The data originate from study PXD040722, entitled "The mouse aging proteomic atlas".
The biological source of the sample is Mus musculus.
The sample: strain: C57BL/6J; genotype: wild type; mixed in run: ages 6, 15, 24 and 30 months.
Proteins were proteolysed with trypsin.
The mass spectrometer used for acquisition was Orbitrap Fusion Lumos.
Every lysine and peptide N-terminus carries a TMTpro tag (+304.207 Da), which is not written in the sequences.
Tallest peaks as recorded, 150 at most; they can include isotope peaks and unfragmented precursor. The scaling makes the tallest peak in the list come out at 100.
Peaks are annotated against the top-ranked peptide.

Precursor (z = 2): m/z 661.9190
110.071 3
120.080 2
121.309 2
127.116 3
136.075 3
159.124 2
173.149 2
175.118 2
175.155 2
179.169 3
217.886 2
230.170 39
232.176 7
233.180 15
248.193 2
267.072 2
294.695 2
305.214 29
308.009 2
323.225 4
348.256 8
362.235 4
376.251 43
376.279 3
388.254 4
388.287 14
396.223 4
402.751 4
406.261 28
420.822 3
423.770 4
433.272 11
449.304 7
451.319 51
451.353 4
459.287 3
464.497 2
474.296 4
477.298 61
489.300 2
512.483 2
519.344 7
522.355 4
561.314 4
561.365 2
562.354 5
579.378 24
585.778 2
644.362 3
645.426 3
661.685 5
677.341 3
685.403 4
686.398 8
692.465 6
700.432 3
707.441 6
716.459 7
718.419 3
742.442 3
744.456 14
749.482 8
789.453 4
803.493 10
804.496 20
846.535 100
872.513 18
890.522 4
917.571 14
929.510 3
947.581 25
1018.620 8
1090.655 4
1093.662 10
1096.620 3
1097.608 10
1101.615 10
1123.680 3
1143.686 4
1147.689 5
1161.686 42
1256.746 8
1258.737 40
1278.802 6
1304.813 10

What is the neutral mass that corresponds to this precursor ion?
The calculation (m/z − 1.00728) × 2 returns 1321.823 Da.

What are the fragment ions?
451.319 (y1) | 579.378 (y2) | 692.465 (y3) | 749.482 (y4) | 846.535 (y5) | 423.770 (y5++) | 947.581 (y6) | 474.296 (y6++) | 376.251 (b1) | 477.298 (b2) | 744.456 (b5) | 872.513 (b6) | 561.365 (y2-H2O) | 562.354 (y2-NH3) | 459.287 (b2-H2O) | 348.256 (a1) | 449.304 (a2) | 716.459 (a5) | 396.223 (PGLQ internal) | 305.214 (whole tag)

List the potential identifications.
{"ATPGLQK": 0.99}

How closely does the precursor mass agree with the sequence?
Using the theoretical m/z of 661.9180, one obtains an error of +1.5 ppm.

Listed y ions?
y1, y2, y3, y4, y5 and y6.